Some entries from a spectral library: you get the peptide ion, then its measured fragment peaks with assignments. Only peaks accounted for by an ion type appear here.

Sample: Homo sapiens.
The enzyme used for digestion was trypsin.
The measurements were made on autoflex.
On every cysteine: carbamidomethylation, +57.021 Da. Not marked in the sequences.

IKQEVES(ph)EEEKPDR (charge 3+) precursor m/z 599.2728
[242.184]=6 b2
[370.237]=6 b3
[387.194]=22 y3
[486.229]=4 y8-H3PO4++
[499.285]=6 b4
[550.742]=5 y9-H3PO4++
[561.577]=10 y13+++
[561.909]=15 y13+++ isotope
[566.613]=100 precursor-H3PO4+++
[644.336]=12 y5
[664.801]=12 y11-H3PO4++
[665.305]=13 y11-H3PO4++ isotope
[728.828]=49 y12-H3PO4++
[769.307]=16 y12-NH3++
[773.368]=9 y6
[777.816]=5 y12++
[778.321]=6 y12++ isotope
Est. probability: 0.99

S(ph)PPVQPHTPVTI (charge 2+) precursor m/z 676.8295
[215.138]=3 y2-H2O
[233.145]=3 y2
[363.200]=9 b4-H3PO4
[429.267]=8 y4
[491.259]=26 b5-H3PO4
[511.771]=17 b10-H3PO4++
[530.315]=11 y5
[544.805]=8 y10++
[562.292]=21 b11-H3PO4++
[571.233]=3 b5-H2O
[584.327]=4 y11-H2O++
[627.843]=100 precursor-H3PO4++
[633.333]=5 int. PHTPVT
[667.371]=3 y6
[725.367]=8 b7-H3PO4
[746.420]=6 y7-H2O
[764.429]=45 y7
[826.416]=11 b8-H3PO4
[875.458]=11 y8-NH3
[892.495]=5 y8
[893.492]=5 y8 isotope
[973.549]=4 y9-H2O
[991.556]=13 y9
[1022.533]=9 b10-H3PO4
[1088.607]=31 y10
Est. probability: 0.99

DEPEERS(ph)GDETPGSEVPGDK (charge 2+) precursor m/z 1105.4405
[262.142]=5 y2
[398.202]=7 y4-H2O
[416.212]=100 y4
[470.225]=5 int. PGSEV
[515.283]=18 y5
[756.310]=5 b6
[805.833]=6 y15++
[848.309]=8 b15++
[867.426]=6 y9-H2O
[870.361]=5 y16++
[885.425]=37 y9
[937.852]=4 b17-NH3++
[974.876]=4 b18++
[983.400]=14 y18++
[986.477]=11 y10
[1023.878]=5 b19-NH3++
[1039.404]=6 y19-NH3++
[1047.931]=26 y19++
[1056.450]=87 precursor-H3PO4++
[1095.365]=5 b9
[1096.424]=6 precursor-H2O++
[1096.927]=29 precursor-NH3++
[1115.508]=7 y11
[1224.406]=5 b10
[1307.448]=5 b11-H2O
[1325.443]=4 b11
Est. probability: 0.99